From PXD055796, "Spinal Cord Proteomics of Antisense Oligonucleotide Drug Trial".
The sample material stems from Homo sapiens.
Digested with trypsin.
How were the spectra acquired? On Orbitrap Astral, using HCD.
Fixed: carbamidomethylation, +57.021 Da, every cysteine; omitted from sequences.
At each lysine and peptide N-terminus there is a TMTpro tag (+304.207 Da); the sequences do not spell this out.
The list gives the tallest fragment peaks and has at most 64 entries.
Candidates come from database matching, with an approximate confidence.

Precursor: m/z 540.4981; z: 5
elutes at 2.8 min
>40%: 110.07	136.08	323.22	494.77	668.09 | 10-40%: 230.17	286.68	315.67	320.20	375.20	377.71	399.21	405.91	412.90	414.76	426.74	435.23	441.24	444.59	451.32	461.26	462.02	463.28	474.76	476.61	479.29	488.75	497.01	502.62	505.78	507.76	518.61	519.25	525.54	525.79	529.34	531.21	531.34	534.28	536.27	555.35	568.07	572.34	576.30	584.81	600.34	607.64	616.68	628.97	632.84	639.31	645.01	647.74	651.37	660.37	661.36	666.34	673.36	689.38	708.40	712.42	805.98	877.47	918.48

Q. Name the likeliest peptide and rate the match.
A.
1. ASHPGPHYLLPPIHEVIHSHR (confident)

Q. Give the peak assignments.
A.
110.07	H immonium
136.08	Y immonium
377.71	b5^2
399.21	y3
441.24	y11^3
463.28	b2
494.77	b7^2
507.76	y8^2
519.25	y4-17
536.27	y4
572.34	a3
576.30	b8^2
600.34	b3
616.68	y15^3
632.84	b9^2
661.36	y11^2
673.36	int(PPIHEV)
689.38	b10^2
877.47	y7

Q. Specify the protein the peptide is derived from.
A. Hyaluronan and proteoglycan link protein 2 (HAPLN2, Q9GZV7), residues 29 to 49.

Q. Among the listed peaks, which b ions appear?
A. b2, b3, b5, b7, b8, b9 and b10.